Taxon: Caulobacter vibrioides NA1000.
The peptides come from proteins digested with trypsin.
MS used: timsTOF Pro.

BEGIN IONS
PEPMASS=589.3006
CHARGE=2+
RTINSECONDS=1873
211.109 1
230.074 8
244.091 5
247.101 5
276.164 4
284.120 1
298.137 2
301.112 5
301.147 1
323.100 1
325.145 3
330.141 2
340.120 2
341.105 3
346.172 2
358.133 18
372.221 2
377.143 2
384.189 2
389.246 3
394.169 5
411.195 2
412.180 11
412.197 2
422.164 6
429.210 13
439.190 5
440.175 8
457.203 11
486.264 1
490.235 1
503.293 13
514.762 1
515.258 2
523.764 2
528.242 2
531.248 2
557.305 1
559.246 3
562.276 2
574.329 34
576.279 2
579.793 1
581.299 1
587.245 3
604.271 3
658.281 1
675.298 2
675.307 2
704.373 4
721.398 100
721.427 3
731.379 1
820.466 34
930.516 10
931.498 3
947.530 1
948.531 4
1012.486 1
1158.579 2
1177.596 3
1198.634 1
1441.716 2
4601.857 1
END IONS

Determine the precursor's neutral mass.
Applying (m/z − 1.00728) × 2 yields 1176.587 Da.

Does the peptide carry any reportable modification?
None.

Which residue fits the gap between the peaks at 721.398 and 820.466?
They sit 99.068 apart, and that matches valine (V) (residue mass 99.068).

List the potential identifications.
GGDQVFANLTR 0.99

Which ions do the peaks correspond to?
276.164 [y2] | 389.246 [y3] | 503.293 [y4] | 574.329 [y5] | 721.398 [y6] | 820.466 [y7] | 948.531 [y8] | 230.074 [b3] | 358.133 [b4] | 457.203 [b5] | 604.271 [b6] | 675.307 [b7] | 372.221 [y3-17] | 486.264 [y4-17] | 557.305 [y5-17] | 704.373 [y6-17] | 930.516 [y8-18] | 931.498 [y8-17] | 523.764 [y9-17^2] | 340.120 [b4-18] | 341.105 [b4-17] | 439.190 [b5-18] | 440.175 [b5-17] | 587.245 [b6-17] | 658.281 [b7-17] | 330.141 [a4] | 429.210 [a5] | 576.279 [a6] | 1177.596 [precursor] | 244.091 [internal DQ] | 301.112 [internal GDQ]

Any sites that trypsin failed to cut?
The peptide contains none.